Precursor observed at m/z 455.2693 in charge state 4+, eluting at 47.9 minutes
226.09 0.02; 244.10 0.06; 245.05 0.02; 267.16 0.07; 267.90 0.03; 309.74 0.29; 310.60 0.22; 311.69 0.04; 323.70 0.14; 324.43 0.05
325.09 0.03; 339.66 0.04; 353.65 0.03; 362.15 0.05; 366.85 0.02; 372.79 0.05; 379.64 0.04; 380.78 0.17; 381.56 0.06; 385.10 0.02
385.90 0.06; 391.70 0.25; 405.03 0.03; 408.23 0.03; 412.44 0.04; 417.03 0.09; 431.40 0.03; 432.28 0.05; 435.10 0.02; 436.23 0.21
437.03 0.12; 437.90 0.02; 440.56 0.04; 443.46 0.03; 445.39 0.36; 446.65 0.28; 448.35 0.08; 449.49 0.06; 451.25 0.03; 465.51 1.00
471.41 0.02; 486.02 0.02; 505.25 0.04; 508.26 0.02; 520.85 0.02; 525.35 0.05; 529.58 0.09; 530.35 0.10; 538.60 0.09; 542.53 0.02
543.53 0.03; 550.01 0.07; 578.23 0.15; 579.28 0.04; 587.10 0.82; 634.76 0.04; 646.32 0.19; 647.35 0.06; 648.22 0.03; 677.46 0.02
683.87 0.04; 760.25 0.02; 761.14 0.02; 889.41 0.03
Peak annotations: y6(2+) at 465.51 | y8(2+) at 587.10 | b5(2+) at 445.39 | y8(3+) at 391.70 | b1 at 436.23 | b3 at 646.32 | b4(2+) at 380.78 | b3(2+) or y3-H2O(2+) at 323.70 | y5(2+) at 417.03 | b7(2+) at 529.58 | b3+i at 647.35 | b5 at 889.41 | y1 at 451.25
Possible sequences:
1) (tmtpro)-MPINEPAPGRK(tmtpro): 99%
PTMs: a TMTpro tag on the N-terminus and a TMTpro tag on K11
Formula: C68[13C]14H138N18[15N]4O21S
Monoisotopic mass: 1817.0479 Da
Matched intensity: 54%
Backbone bonds with an ion: 7 of 10
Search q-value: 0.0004
Precursor neutral mass: 1817.048 Da

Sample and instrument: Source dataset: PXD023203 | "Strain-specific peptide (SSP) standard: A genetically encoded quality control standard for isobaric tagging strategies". Organism(s): Mus musculus. Recorded for this sample: material: liver; mixed channels: liver from 8 mouse strains (129S1/SvImJ, A/J, C57BL/6J, CAST/EiJ, NOD/ShiLtJ, NZO/HlLtJ, PWK/PhJ, WSB/EiJ). Enzyme: trypsin. Recorded with CID fragmentation (instrument: Orbitrap Eclipse). Fragments were measured at unit resolution, so match them within 0.5 m/z.